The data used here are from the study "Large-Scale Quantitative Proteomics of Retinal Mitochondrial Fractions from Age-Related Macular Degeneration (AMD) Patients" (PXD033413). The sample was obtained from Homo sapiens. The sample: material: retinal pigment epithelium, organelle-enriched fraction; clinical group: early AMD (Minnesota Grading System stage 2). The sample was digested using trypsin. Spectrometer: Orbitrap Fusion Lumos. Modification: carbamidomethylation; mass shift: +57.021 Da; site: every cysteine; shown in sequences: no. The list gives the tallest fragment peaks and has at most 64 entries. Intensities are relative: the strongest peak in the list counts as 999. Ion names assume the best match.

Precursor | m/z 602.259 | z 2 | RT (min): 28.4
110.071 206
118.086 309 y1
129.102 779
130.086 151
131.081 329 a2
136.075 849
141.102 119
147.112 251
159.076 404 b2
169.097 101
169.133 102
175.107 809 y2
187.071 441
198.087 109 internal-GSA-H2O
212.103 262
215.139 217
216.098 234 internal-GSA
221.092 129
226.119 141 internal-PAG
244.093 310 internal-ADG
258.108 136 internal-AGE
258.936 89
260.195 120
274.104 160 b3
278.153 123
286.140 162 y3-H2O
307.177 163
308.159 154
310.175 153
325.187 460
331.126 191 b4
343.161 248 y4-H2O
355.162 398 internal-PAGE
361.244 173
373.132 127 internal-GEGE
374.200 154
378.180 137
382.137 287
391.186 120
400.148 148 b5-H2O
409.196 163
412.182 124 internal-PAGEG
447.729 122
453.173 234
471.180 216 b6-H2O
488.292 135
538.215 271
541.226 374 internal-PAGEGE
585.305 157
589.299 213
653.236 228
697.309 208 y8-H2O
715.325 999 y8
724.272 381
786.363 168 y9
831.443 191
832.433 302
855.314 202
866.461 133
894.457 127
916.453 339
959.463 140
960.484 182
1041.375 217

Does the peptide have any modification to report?
The answer is no.

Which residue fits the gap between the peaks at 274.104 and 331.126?
Observed difference: 57.022. Matching residue: glycine (G). Residue mass: 57.021.

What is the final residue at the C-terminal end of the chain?
Valine (V).

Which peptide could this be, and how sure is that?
{"SADGSAPAGEGEGV": "99%"}

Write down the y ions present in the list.
y1, y2, y8 and y9.

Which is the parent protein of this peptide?
Large neutral amino acids transporter small subunit 1 (SLC7A5, Q01650), residues 31 to 44.

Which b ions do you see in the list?
b2, b3 and b4.

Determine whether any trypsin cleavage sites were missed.
No missed cleavages.